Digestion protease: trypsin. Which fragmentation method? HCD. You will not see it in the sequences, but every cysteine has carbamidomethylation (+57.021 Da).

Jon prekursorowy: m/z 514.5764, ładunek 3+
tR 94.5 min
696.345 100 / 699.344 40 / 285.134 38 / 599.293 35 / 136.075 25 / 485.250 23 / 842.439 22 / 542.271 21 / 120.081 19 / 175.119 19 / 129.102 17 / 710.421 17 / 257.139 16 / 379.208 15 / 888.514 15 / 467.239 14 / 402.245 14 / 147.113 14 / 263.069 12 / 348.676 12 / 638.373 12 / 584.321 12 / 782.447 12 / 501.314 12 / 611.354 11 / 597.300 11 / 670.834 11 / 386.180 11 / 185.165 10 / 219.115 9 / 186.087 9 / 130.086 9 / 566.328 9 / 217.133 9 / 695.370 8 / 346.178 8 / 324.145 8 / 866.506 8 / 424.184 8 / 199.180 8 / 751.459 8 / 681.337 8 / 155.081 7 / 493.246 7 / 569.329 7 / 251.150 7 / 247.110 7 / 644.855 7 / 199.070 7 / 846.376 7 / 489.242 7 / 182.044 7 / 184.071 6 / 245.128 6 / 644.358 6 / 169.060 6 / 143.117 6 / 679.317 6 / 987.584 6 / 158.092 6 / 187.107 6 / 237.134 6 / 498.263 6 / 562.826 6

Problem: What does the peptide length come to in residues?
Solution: Peptide length = 13 residues.

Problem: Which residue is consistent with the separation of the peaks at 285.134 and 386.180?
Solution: gap=101.046; residue=threonine (T); residue mass=101.048

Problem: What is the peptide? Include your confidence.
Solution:
* HFTVVDM[+15.9949]PGYGFR | confident, 99%

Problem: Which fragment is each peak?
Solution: 120.081 is Imm-F, 136.075 is Imm-Y, 155.081 is internal PG, 158.092 is y1-17, 175.119 is y1, 257.139 is a2, 263.069 is internal DM[+15.9949], 285.134 is b2, 348.676 is y6^2, 379.208 is y3, 386.180 is b3, 467.239 is b4-18, 485.250 is b4, 493.246 is precursor-64^3, 542.271 is y4, 584.321 is b5, 599.293 is y5, 679.317 is y6-17, 681.337 is b6-18, 696.345 is y6, 699.344 is b6, 846.376 is b7

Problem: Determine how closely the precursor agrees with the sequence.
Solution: Error in ppm: -3.8 (calculated m/z 514.5784).